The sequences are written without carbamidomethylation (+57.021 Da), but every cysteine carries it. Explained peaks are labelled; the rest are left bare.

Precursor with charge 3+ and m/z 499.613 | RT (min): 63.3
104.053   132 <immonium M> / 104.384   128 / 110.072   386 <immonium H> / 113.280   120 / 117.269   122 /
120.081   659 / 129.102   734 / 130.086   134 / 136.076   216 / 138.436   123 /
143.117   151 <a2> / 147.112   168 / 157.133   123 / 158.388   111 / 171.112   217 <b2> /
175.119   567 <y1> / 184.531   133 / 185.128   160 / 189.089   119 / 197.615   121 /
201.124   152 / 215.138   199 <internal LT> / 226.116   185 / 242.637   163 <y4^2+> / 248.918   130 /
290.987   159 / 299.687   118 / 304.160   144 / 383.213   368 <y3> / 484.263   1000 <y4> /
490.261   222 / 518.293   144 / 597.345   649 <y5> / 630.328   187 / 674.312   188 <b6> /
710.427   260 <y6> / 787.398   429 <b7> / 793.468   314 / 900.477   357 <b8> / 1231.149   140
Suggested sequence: LGEDKMILLTAHR
Posterior probability: 0.99
Mods: none; Chemical formula: C65H113N19O19S; Calculated mass: 1495.8181 Da; Intensity explained: 50%; Cleavages seen: 7 of 12; Source protein: UDP-N-acetylglucosamine 2-epimerase (non-hydrolyzing) (BATR1942_15730, A0ABM5M1R5); Protein positions: 196-208; Protein's organism: Bacillus atrophaeus; Precursor neutral mass: 1495.817 Da; Order taken from the database: L1-G2, E3-M6, A11-H12

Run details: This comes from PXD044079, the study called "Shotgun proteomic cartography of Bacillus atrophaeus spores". Sample species: Bacillus atrophaeus ATCC 9372. Experimental condition: strain: ATCC 9372; material: spores; extract: SDS-PAGE single band, trypsin digest. Enzymatic digestion was performed using trypsin. What were the spectra measured on? Q Exactive HF.